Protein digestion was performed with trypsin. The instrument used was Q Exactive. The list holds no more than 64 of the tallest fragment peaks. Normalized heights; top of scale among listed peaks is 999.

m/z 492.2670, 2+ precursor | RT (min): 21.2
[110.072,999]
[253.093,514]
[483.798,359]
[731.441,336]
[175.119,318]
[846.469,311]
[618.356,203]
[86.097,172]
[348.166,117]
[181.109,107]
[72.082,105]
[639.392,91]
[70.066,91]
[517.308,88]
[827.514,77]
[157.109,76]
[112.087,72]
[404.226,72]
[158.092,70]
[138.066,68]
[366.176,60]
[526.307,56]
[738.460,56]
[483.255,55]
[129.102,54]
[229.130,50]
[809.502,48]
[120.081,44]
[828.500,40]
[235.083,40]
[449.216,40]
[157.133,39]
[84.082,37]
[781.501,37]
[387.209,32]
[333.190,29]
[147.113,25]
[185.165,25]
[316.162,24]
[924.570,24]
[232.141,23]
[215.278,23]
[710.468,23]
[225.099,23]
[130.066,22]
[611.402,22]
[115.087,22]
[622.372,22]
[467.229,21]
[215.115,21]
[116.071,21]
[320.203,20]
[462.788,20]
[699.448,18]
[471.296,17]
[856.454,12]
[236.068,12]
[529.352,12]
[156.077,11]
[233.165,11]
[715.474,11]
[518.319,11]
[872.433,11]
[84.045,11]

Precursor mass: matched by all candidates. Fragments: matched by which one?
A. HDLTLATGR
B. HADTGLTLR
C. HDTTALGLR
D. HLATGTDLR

Selected: A, HDLTLATGR.

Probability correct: 0.99
Marked peaks:
y1+: 175.119
y2+: 232.141
y3+: 333.190
y4+: 404.226
y5+: 517.308
y6+: 618.356
y7+: 731.441
y8+: 846.469
b2+: 253.093
b3+: 366.176
b4+: 467.229
y1-H2O+: 157.109
y1-NH3+: 158.092
y2-NH3+: 215.115
y3-NH3+: 316.162
b2-H2O+: 235.083
b3-H2O+: 348.166
b4-H2O+: 449.216
a2+: 225.099
immonium L/I: 86.097
immonium H: 110.072
immonium R-NH3: 112.087
Another precursor seems to contribute: RGAAVALVAR (2+, m/z 492.31): b6+ 526.307, b7+ 639.392, y7+ 699.448, b8+ 738.460, b9+ 809.502, y9+ 827.514